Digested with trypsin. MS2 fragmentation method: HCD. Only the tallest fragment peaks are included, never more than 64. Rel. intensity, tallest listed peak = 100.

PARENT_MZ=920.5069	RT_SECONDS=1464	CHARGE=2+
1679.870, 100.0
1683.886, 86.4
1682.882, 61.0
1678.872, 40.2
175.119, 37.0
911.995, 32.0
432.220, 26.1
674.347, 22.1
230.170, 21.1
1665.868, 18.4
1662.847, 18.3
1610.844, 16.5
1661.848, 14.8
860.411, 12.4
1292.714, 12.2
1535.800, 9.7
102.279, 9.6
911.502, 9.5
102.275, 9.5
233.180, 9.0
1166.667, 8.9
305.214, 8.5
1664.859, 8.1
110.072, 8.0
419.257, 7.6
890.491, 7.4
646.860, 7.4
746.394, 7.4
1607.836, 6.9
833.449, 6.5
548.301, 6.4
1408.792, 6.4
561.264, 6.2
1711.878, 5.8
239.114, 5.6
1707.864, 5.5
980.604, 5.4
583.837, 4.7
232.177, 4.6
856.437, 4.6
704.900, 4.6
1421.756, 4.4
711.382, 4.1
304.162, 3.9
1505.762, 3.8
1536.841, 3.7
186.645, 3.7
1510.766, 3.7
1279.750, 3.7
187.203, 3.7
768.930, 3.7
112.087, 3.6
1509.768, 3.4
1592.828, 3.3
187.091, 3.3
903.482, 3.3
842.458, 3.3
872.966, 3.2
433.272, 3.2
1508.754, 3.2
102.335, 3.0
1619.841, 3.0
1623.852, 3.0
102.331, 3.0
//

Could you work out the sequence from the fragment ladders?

The 2+ precursor at m/z 920.5069 corresponds to a neutral mass of 1838.999 Da.

y series | from C-terminus | start H2O + H+ (19.018):
y1 175.119: +156.101 = R
y2 304.162: +129.043 = E
y3 432.220: +128.058 = Q
y4 561.264: +129.044 = E
y5 674.347: +113.083 = L/I
y? 860.411: +186.064 = a gap that may be W, or A + D, or E + G (this step gives no order)
y? 1292.714: +432.303 = K(+304.21)
y? 1421.756: +129.042 = E
Taking the last y ion from MH+ leaves 418.25 = N with the terminal +304.21

The b ladder begins at 1.007 (a proton) and is read from the N-terminus:
b1 419.257: +418.250 = N with the terminal +304.21
b2 548.301: +129.044 = E
b3 980.604: +432.303 = K(+304.21)
b? 1166.667: +186.063 = a gap that may be W, or A + D, or E + G (this step gives no order)
b? 1279.750: +113.083 = L/I
b? 1408.792: +129.042 = E
b? 1536.841: +128.049 = Q
Taking water and the last b ion from MH+ leaves 285.15 = a gap that may be E + R, or V + W (this step gives no order)

That gives (+304.21)-NEK(+304.21)[gap 186.063]LEQER; these steps do not settle the rest. L = Leu or Ile.

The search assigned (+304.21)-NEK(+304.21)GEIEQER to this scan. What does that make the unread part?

186.063: GE, 186.064 by calculation
Peptide mass: 1838.998 Da (calculated).

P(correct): 99%
Fragment matches: 175.119 y1; 911.995 prec-NH3 2+; 432.220 y3; 674.347 y5; 860.411 y7; 1292.714 y8; 911.502 prec-H2O 2+; 1166.667 b5; 305.214 tag ion; 419.257 b1; 646.860 y8 2+; 833.449 b9 2+; 548.301 b2; 1408.792 b7; 561.264 y4; 980.604 b3; 583.837 b5 2+; 704.900 b7 2+; 1421.756 y9; 711.382 y9 2+; 304.162 y2; 1536.841 b8; 1279.750 b6; 768.930 b8 2+; 112.087 Imm-R-NH3